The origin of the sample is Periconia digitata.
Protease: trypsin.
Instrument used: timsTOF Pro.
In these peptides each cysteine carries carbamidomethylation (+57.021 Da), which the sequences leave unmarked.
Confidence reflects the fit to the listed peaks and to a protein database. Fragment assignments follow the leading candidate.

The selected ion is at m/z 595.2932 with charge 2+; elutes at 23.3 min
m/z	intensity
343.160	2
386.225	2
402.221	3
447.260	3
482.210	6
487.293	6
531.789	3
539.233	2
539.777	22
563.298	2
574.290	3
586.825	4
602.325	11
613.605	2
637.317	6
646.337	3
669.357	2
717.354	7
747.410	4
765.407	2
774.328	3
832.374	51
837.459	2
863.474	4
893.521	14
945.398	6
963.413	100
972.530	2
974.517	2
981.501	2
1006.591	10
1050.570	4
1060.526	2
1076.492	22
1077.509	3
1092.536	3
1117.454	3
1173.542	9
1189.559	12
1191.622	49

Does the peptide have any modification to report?
No, none.

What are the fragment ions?
487.293 (y4) | 602.325 (y5 +D) | 717.354 (y6 +D) | 832.374 (y7 +D) | 963.413 (y8 +M) | 482.210 (y8++) | 1076.492 (y9 +L) | 774.328 (b7) | 945.398 (y8-H2O)

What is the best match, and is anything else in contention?
ILMDDDAIQR (0.99)

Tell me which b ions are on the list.
b7.

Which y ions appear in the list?
y4, y5, y6, y7, y8 and y9.

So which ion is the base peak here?
It is y8 at m/z 963.413: the last 8 residues (MDDDAIQR), charge 1+.